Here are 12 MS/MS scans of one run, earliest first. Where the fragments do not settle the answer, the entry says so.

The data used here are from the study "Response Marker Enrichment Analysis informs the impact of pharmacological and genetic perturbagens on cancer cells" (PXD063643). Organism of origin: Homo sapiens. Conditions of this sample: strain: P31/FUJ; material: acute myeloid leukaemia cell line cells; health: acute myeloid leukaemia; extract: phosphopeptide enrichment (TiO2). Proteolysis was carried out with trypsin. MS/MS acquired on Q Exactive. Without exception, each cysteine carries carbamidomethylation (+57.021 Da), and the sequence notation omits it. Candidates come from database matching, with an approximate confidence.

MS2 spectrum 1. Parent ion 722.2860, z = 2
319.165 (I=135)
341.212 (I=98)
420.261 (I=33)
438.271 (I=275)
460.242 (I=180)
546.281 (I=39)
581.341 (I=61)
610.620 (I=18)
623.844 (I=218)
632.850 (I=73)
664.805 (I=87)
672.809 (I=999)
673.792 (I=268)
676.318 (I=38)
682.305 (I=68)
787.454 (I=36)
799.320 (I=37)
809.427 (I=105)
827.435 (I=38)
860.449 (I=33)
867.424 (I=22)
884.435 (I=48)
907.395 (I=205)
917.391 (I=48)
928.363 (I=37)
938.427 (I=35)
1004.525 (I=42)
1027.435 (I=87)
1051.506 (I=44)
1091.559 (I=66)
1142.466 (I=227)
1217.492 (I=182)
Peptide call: WDDS(+79.97)EEVEINK (0.75)
Peak assignments:
y7 860.449
y8 1027.435
y9 1142.466

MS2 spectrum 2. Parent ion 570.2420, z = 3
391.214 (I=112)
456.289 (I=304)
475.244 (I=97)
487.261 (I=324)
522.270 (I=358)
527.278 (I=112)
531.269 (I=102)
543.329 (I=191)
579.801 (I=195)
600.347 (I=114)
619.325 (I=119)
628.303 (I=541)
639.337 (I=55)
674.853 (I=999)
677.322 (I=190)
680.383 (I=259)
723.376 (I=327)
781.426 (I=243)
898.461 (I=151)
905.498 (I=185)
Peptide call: TSS(+79.97)PPSS(+79.97)PQHSPALR (0.55); else TS(+79.97)SPPSS(+79.97)PQHSPALR (0.15); else TSS(+79.97)PPS(+79.97)SPQHSPALR (0.15); else T(+79.97)SSPPSS(+79.97)PQHSPALR (0.10)
These differ only in where the modification sits.
Species: Homo sapiens
Peak assignments, taking the likeliest candidate:
y4 456.289
y5 543.329
y6 680.383
y8 905.498
y12++ 677.322
y10-H3PO4++ 531.269
y11-H3PO4++ 579.801

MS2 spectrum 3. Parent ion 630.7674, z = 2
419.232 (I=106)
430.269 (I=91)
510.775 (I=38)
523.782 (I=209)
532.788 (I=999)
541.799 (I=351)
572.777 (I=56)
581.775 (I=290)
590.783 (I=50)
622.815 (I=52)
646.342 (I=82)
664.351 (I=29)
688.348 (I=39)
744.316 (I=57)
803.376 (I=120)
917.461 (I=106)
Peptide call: RASMLEDS(+79.97)GSK (0.30); else RASMLEDSGS(+79.97)K (0.20)
These differ only in where the modification sits.
Peak assignments, taking the likeliest candidate:
b6 688.348
b7 803.376
precursor-H3PO4++ 581.775

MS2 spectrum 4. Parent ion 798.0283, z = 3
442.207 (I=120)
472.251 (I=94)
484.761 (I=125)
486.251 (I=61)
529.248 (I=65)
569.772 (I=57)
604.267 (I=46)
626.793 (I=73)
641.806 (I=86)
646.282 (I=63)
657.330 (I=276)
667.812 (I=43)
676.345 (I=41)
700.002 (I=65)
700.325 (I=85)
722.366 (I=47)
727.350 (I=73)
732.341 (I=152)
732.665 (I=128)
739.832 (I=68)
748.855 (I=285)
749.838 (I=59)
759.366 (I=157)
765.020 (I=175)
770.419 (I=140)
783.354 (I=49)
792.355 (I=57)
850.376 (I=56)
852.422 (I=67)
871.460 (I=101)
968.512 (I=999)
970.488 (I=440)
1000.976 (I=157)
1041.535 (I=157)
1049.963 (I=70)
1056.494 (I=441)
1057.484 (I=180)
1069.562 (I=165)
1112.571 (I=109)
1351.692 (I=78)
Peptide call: not identified

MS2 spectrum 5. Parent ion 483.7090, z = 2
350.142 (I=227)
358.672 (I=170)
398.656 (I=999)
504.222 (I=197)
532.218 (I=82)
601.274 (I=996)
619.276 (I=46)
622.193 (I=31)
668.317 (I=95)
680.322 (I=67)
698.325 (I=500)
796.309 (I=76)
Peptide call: GLPPS(+79.97)MER (0.90)
Calculated mass: 965.4042 Da
Species: Homo sapiens
Order not shown by the fragments: G1-L2, P3-S5, M6-R8
Peak assignments:
y6 796.309
y6++ 398.656
b5 532.218
y4-H3PO4 504.222
y5-H3PO4 601.274
y6-H3PO4 698.325
int(PPS(+79.97)ME) 622.193

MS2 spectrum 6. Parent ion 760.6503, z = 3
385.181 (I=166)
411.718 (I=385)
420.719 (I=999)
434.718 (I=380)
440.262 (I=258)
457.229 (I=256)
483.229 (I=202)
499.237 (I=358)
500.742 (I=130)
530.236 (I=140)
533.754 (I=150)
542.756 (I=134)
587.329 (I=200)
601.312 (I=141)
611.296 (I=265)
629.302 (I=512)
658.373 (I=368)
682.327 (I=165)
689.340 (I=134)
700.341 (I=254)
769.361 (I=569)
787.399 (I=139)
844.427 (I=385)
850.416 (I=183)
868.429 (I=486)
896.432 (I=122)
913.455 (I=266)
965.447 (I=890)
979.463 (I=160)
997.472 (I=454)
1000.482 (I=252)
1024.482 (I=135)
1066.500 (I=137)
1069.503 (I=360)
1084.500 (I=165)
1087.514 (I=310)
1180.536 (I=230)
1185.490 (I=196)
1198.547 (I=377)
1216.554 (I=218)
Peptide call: HTFSGVAS(+79.97)VESSS(+79.97)GEAFHVGK (0.98)
Calculated mass: 2278.9297 Da
Species: Bos taurus
Order not shown by the fragments: H1-G5, S8-E10, S11-S13, G14-E15, H18-K21
Peak assignments:
y4 440.262
y5 587.329
y6 658.373
y8 844.427
y11 1185.490
b5 530.236
b6 629.302
b7 700.341
y9-H3PO4 913.455
y9-H3PO4++ 457.229
y10-H3PO4 1000.482
y10-H3PO4++ 500.742
y11-H3PO4 1087.514
y12-H3PO4 1216.554
b6-H2O 611.296
b7-H2O 682.327
b8-H3PO4 769.361
b8-H3PO4++ 385.181
b9-H3PO4 868.429
b9-H3PO4++ 434.718
b10-H3PO4 997.472
b10-H3PO4++ 499.237
b11-H3PO4 1084.500
b11-H3PO4++ 542.756
a6 601.312

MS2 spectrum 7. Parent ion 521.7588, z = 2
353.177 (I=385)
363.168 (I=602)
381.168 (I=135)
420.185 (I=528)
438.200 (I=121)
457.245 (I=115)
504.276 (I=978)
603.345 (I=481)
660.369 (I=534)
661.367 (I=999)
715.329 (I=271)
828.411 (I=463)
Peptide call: DVIEEYFK (0.90)
Calculated mass: 1041.5019 Da
Species: Homo sapiens
Order not shown by the fragments: D1-V2, Y6-K8
Peak assignments:
y3 457.245
y5 715.329
y6 828.411

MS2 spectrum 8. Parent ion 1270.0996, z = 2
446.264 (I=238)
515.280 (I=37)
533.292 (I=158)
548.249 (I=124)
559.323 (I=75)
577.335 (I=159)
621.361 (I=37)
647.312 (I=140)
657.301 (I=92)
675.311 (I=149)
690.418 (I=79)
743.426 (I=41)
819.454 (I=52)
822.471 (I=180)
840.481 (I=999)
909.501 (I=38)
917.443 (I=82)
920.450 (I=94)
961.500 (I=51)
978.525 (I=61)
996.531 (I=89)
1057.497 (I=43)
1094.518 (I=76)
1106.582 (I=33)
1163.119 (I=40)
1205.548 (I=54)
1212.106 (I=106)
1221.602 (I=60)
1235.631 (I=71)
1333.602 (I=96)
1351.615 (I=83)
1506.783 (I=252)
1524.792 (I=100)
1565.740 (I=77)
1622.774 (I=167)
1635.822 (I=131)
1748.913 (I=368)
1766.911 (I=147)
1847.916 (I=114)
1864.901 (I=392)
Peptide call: TPS(+79.97)PLVLEGTIEQSS(+79.97)PPLSPTTK (0.70); else T(+79.97)PSPLVLEGTIEQSS(+79.97)PPLSPTTK (0.15); else TPS(+79.97)PLVLEGTIEQS(+79.97)SPPLSPTTK (0.10)
These differ only in where the modification sits.
Species: Homo sapiens
Peak assignments, taking the likeliest candidate:
y4 446.264
y5 533.292
y7 743.426
y8 840.481
y10 1094.518
y12 1351.615
y14 1565.740
y15 1622.774
y17 1864.901
b6 675.311
b8 917.443
y5-H2O 515.280
y8-H2O 822.471
y9-H3PO4 909.501
y10-H3PO4 996.531
y11-NH3 1205.548
y12-H2O 1333.602
y15-H3PO4 1524.792
y17-H3PO4 1766.911
b6-H3PO4 577.335
b6-H2O 657.301
b7-H3PO4 690.418
b8-H3PO4 819.454
b10-H2O 1057.497
a6 647.312

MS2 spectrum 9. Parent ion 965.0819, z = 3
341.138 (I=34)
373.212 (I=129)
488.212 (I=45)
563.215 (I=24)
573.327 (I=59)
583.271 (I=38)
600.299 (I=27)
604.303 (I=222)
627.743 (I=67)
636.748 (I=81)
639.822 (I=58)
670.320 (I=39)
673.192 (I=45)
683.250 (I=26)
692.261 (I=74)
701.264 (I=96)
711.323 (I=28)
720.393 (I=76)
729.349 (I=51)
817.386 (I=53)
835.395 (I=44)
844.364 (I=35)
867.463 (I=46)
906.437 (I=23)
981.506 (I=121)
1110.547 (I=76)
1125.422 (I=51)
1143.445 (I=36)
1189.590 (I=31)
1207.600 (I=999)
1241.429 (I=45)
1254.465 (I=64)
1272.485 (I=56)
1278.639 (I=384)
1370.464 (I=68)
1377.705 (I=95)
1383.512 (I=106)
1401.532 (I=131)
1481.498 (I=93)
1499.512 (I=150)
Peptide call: unknown

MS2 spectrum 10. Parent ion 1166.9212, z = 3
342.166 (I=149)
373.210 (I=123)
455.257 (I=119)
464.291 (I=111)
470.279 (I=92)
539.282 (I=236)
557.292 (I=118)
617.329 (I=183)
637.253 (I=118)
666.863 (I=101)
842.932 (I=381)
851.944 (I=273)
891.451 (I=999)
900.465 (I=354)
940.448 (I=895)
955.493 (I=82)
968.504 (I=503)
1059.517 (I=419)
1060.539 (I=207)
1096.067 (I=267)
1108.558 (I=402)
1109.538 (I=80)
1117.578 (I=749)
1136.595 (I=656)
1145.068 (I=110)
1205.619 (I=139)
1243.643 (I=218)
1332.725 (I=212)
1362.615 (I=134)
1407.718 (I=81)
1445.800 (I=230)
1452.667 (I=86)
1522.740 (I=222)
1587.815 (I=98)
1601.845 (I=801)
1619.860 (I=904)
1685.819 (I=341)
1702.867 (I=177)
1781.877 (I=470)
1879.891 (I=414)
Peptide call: KILDPNTGEPAPVLSSPPPADVST(+79.97)FLAFPSPEK (0.40); else KILDPNTGEPAPVLSSPPPADVSTFLAFPS(+79.97)PEK (0.40); else KILDPNTGEPAPVLSSPPPADVS(+79.97)TFLAFPSPEK (0.10)
These differ only in where the modification sits.
Species: Homo sapiens
Peak assignments, taking the likeliest candidate:
y3 373.210
y5 557.292
y17 1879.891
y17++ 940.448
y32++ 1685.819
b9 968.504
b11 1136.595
b12++ 617.329
b13 1332.725
b13++ 666.863
b14 1445.800
b16 1619.860
y5-H2O 539.282
y11-H3PO4 1205.619
y15-H3PO4 1587.815
y16-H3PO4++ 842.932
y17-H3PO4++ 891.451
b16-H2O 1601.845

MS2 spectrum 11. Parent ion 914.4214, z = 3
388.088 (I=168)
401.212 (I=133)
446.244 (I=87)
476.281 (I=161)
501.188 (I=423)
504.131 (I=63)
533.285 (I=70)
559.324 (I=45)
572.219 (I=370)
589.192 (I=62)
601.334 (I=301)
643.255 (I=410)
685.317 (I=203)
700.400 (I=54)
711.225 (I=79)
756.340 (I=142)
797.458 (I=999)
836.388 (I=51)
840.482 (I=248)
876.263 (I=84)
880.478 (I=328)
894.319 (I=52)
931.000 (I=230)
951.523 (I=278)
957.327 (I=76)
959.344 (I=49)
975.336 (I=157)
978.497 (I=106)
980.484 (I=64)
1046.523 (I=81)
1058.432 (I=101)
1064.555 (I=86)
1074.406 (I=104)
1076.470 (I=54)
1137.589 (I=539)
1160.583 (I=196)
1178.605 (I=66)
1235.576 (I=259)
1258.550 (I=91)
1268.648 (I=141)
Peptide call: TNSAEVT(+79.97)PPVLSVMGEAT(+79.97)PVSIEPR (0.45); else TNS(+79.97)AEVTPPVLSVMGEAT(+79.97)PVSIEPR (0.25); else T(+79.97)NSAEVTPPVLSVMGEAT(+79.97)PVSIEPR (0.20)
These differ only in where the modification sits.
Species: Homo sapiens
Peak assignments, taking the likeliest candidate:
y3 401.212
y5 601.334
y6 700.400
y7 797.458
y11 1235.576
b10 1076.470
y9-H3PO4 951.523
y11-H3PO4 1137.589
y12-H3PO4 1268.648
y18-H3PO4++ 931.000
b7-H3PO4 685.317
b10-H3PO4 978.497
b12-H3PO4 1178.605

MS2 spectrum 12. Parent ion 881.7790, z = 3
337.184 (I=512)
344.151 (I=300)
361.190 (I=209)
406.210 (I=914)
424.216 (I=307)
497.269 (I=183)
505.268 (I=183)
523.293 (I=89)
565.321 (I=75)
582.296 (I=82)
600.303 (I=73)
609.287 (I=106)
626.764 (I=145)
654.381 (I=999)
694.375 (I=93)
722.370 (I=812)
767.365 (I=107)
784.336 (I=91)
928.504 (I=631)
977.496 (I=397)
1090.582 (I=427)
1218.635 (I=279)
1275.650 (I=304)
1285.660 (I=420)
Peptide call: no reliable match